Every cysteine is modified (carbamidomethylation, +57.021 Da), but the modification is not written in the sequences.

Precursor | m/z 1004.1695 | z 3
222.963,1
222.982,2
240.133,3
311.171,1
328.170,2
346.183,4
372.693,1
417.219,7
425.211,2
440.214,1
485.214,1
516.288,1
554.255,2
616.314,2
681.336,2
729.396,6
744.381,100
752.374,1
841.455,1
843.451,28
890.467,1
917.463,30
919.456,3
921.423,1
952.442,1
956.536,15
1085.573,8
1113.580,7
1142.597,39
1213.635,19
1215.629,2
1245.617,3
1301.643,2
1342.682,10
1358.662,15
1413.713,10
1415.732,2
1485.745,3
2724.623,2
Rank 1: KGGIEMLGMPVMGGPAAAEAGELVPMVAGNR (prob. 0.99)
Calculated mass: 3009.4908 Da | Precursor mass error: -1.4 ppm | Bonds covered: 17 of 30 | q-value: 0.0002 | Protein match: Putative 2-hydroxy-3-oxopropionate reductase (garR, A0A060HIX3) | Location: 122-152 | Measured neutral mass: 3009.487 Da
Ions assigned: y7 (744.381), y11 (1142.597), b9 (917.463), y8 (843.451), y12 (1213.635), y9 (956.536), b14 (1358.662), y13 (1342.682), y14 (1413.713), y10 (1085.573), y4 (417.219), b11 (1113.580), b7 (729.396), y3 (346.183), int PAA (240.133), b13 (1301.643), b6 (616.314), y3-H2O (328.170), y5 (516.288), int PAAAE (440.214), y7 2+ (372.693), int PAAA (311.171)

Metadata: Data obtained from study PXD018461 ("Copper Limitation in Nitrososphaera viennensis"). Origin (species): Nitrososphaera viennensis EN76. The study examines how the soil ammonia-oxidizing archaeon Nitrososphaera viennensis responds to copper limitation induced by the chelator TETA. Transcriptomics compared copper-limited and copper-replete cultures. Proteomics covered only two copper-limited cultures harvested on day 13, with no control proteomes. Experimental condition: strain: EN76; material: cells; treatment: copper limitation (TETA chelator); time: 13 days; extract: TRIzol protein extract. Digestion enzyme: trypsin. Mass spectrometer used: Q Exactive Plus. Processing: isotope clusters collapsed and converted to charge 1; other peaks left as measured.